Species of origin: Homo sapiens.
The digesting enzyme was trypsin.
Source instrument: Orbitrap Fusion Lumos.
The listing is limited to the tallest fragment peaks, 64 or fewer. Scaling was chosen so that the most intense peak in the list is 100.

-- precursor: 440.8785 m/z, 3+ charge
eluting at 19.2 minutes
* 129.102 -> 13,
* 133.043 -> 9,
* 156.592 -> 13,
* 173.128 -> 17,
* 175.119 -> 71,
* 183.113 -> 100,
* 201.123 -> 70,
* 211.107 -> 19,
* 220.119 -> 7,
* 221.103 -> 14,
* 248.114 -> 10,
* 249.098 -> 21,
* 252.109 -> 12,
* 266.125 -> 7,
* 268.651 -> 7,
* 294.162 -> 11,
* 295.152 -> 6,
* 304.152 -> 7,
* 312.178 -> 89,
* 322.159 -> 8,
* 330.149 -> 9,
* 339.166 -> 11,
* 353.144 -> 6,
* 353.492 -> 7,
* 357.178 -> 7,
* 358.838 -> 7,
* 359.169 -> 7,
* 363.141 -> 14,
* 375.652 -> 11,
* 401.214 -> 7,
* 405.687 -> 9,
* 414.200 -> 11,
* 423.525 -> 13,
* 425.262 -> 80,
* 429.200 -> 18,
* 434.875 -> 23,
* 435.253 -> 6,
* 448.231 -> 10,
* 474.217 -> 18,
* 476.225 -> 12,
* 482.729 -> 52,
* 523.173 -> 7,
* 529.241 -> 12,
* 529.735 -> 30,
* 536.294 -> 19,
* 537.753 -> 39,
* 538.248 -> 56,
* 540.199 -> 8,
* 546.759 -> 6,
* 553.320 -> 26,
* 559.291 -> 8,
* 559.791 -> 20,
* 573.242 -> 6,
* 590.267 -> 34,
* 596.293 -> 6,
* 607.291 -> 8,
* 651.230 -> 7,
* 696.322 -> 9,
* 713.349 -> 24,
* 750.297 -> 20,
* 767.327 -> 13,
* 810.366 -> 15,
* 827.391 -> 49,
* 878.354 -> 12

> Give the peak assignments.
175.119 [y1 +R], 312.178 [y2 +H], 156.592 [y2^2+], 425.262 [y3 +L], 553.320 [y4 +Q], 713.349 [y5 +C[Carbamidomethyl]], 827.391 [y6 +N], 414.200 [y6^2+], 482.729 [y7^2+ +H], 546.759 [y8^2+ +Q], 596.293 [y9^2+ +V], 357.178 [b3 +EVQ], 295.152 [y2-17], 536.294 [y4-17], 268.651 [y4-17^2+], 696.322 [y5-17], 810.366 [y6-17], 405.687 [y6-17^2+], 474.217 [y7-17^2+], 538.248 [y8-17^2+], 211.107 [b2-18], 339.166 [b3-18], 476.225 [b4-18], 590.267 [b5-18], 750.297 [b6-18], 375.652 [b6-18^2+], 878.354 [b7-18], 201.123 [a2], 434.875 [precursor-18^3+], 252.109 [int HN], 266.125 [int QH], 540.199 [int QHNC[Carbamidomethyl]], 133.043 [C(cam) immonium]

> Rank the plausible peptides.
EVQHNC[Carbamidomethyl]QLHR
Confidence: 99%